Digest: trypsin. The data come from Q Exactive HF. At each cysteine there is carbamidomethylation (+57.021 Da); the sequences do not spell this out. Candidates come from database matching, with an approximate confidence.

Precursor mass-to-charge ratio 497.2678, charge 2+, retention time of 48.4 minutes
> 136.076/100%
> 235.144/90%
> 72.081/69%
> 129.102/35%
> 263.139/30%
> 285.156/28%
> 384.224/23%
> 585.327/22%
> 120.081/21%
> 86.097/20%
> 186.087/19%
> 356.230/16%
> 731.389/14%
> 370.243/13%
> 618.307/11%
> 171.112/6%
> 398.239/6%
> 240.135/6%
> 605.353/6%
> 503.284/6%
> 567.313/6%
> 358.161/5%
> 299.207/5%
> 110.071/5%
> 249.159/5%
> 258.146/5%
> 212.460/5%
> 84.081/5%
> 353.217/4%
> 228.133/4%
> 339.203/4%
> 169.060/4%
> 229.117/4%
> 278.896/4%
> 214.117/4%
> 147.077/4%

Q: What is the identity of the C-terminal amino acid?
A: Glycine, i.e. G.

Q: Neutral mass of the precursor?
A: By the relation M = (m/z − 1.00728) × 2, M is 992.521 Da.

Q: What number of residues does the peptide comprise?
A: 9 residues.

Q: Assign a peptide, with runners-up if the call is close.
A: VYLDEKVAG
Est. probability: 0.99

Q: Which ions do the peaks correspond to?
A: 147.077 = y2, 503.284 = y5, 618.307 = y6, 731.389 = y7, 263.139 = b2, 228.133 = y3-H2O, 356.230 = y4-H2O, 235.144 = a2, 171.112 = int(VA), 229.117 = int(LD), 240.135 = int(EK-H2O), 258.146 = int(EK), 299.207 = int(KVA), 358.161 = int(LDE), 72.081 = imm. V, 84.081 = imm. K-NH3, 86.097 = imm. L/I, 136.076 = imm. Y